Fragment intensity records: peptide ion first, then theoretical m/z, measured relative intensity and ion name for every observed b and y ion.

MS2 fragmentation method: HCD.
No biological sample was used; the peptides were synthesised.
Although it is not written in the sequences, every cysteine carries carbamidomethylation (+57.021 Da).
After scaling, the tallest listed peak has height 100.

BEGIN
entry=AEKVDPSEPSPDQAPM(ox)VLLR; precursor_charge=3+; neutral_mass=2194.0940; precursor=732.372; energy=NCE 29
Mass;Intensity %;annotation
175.12;7;y1
201.09;3;b2
288.20;7;y2
329.18;4;b3
372.73;46;y6^2
401.29;8;y3
408.24;6;y7^2
428.25;8;b4
428.71;2;b8^2
472.27;2;y8^2
477.23;3;b9^2
500.36;6;y4
520.75;3;b10^2
543.28;32;b5
578.31;70;y10^2
621.83;5;y11^2
626.79;3;b12^2
640.33;5;b6
670.36;32;y12^2
690.82;6;b13^2
726.34;17;b14^2
727.36;18;b7
744.44;100;y6
815.48;26;y7
826.92;6;y15^2
856.40;56;b8
884.43;2;y16^2
943.54;12;y8
954.46;2;b18^2
998.01;2;y18^2
1040.49;28;b10
1058.57;10;y9
1155.62;23;y10
1242.65;4;y11
1252.57;6;b12
1339.70;5;y12
1380.63;2;b13
1451.66;4;b14
END

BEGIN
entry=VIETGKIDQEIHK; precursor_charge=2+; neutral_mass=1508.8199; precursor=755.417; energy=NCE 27
Mass;Intensity %;annotation
147.11;7;y1
213.16;39;b2
284.17;56;y2
342.20;10;b3
397.26;10;y3
443.25;8;b4
584.82;42;y10^2
628.37;7;b6
649.34;100;y11^2
654.36;24;y5
682.36;57;b12^2
705.88;33;y12^2
741.45;7;b7
769.38;30;y6
856.48;28;b8
882.47;35;y7
1010.56;7;y8
1067.58;28;y9
1113.58;20;b10
1168.63;22;y10
1226.66;40;b11
1297.67;34;y11
END

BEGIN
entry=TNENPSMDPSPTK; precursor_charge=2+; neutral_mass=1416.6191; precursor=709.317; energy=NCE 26
Mass;Intensity %;annotation
147.11;2;y1
216.10;34;b2
248.16;1;y2
345.14;21;b3
345.21;12;y3
432.25;2;y4
459.18;23;b4
480.23;11;y9^2
529.30;42;y5
537.25;3;y10^2
601.77;2;y11^2
643.27;1;b6
644.33;14;y6
658.79;2;y12^2
774.31;2;b7
775.37;5;y7
862.40;9;y8
889.34;5;b8
959.45;100;y9
1073.49;26;y10
1202.54;17;y11
END

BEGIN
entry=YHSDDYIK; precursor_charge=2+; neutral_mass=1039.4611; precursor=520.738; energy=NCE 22
Mass;Intensity %;annotation
147.11;24;y1
260.20;5;y2
301.13;80;b2
388.16;5;b3
423.26;13;y3
439.21;66;y7^2
538.29;5;y4
618.22;14;b5
653.31;6;y5
740.35;100;y6
781.28;15;b6
877.41;4;y7
894.36;23;b7
END

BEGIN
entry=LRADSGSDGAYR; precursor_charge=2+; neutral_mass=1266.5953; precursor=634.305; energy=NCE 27
Mass;Intensity %;annotation
175.12;19;y1
270.19;4;b2
456.26;48;b4
466.24;100;y4
577.76;3;y11^2
725.32;9;y7
802.37;100;b8
812.35;53;y8
927.38;5;y9
930.43;19;b10
998.42;35;y10
1093.49;19;b11
END

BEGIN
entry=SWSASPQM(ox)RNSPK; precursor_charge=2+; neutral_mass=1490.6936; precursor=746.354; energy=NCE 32
Mass;Intensity %;annotation
147.11;29;y1
244.17;67;y2
274.12;100;b2
361.15;22;b3
566.28;31;y10^2
609.80;40;y11^2
973.49;63;y8
1060.52;30;y9
1218.59;59;y11
1248.54;25;b11
END

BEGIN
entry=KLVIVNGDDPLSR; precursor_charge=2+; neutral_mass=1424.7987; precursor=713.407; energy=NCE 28
Mass;Intensity %;annotation
175.12;9;y1
242.19;12;b2
262.15;2;y2
341.25;22;b3
454.34;25;b4
472.29;100;y4
553.41;25;b5
587.31;17;y5
592.82;5;y11^2
667.45;6;b6
702.34;5;y6
759.36;21;y7
839.50;8;b8
873.41;62;y8
954.53;46;b9
972.47;62;y9
1085.56;45;y10
1184.63;35;y11
1297.71;13;y12
END